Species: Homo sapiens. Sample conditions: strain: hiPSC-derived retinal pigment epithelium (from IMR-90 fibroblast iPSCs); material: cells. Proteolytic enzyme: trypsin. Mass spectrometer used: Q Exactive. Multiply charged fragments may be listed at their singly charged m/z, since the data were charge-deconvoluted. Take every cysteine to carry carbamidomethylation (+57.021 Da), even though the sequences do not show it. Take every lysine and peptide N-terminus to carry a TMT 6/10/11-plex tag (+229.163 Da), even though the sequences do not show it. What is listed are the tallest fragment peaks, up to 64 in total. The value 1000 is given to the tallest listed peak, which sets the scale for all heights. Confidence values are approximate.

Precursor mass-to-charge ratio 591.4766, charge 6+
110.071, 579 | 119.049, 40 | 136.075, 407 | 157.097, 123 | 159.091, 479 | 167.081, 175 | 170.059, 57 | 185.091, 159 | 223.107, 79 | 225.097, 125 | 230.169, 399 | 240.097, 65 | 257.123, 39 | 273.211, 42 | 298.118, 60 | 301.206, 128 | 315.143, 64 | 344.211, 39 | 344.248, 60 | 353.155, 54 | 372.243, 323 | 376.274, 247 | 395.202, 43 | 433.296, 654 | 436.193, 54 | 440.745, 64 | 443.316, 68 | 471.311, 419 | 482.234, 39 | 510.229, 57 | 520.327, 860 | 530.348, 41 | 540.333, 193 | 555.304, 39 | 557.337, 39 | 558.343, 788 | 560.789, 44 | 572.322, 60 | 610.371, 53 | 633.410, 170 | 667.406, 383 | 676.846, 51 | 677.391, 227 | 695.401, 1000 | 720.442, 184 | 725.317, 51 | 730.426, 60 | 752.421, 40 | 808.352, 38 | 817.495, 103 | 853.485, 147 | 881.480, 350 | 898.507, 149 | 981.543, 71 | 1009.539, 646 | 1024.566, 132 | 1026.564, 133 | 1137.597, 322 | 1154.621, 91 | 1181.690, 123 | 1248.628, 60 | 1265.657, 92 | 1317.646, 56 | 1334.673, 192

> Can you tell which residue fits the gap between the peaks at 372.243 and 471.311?
The difference is 99.068, which corresponds to valine (V), residue mass 99.068.

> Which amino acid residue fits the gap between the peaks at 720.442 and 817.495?
They sit 97.053 apart, and that matches proline (P) (residue mass 97.053).

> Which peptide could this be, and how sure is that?
AAVSHWQQQSYLDSGIHSGATTTAPSLSGK
How sure: 99%

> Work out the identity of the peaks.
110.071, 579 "H immonium" | 119.049, 40 "?" | 136.075, 407 "Y immonium" | 157.097, 123 "internal-PS-CO" | 159.091, 479 "W immonium" | 167.081, 175 "internal-PS-H2O" | 170.059, 57 "?" | 185.091, 159 "internal-PS" | 223.107, 79 "?" | 225.097, 125 "internal-SH" | 230.169, 399 "cleaved tag" | 240.097, 65 "?" | 257.123, 39 "internal-QQ" | 273.211, 42 "a1" | 298.118, 60 "?" | 301.206, 128 "b1" | 315.143, 64 "internal-WQ" | 344.211, 39 "?" | 344.248, 60 "a2" | 353.155, 54 "internal-HSGA" | 372.243, 323 "b2" | 376.274, 247 "y1" | 395.202, 43 "internal-AVSH" | 433.296, 654 "y2" | 436.193, 54 "?" | 440.745, 64 "?" | 443.316, 68 "a3" | 471.311, 419 "b3" | 482.234, 39 "?" | 510.229, 57 "?" | 520.327, 860 "y3" | 530.348, 41 "a4" | 540.333, 193 "b4-H2O" | 555.304, 39 "?" | 557.337, 39 "?" | 558.343, 788 "b4" | 560.789, 44 "b8-NH3^2" | 572.322, 60 "?" | 610.371, 53 "?" | 633.410, 170 "y4" | 667.406, 383 "a5" | 676.846, 51 "b10^2" | 677.391, 227 "b5-H2O" | 695.401, 1000 "b5" | 720.442, 184 "y5" | 725.317, 51 "?" | 730.426, 60 "?" | 752.421, 40 "?" | 808.352, 38 "?" | 817.495, 103 "y6" | 853.485, 147 "a6" | 881.480, 350 "b6" | 898.507, 149 "?" | 981.543, 71 "a7" | 1009.539, 646 "b7" | 1024.566, 132 "?" | 1026.564, 133 "?" | 1137.597, 322 "b8" | 1154.621, 91 "?" | 1181.690, 123 "?" | 1248.628, 60 "b9-NH3" | 1265.657, 92 "b9" | 1317.646, 56 "?" | 1334.673, 192 "b10-H2O"

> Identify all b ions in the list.
b1, b2, b3, b4, b5, b6, b7, b8, b9 and b10.

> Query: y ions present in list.
y1, y2, y3, y4, y5 and y6.

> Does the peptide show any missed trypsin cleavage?
No.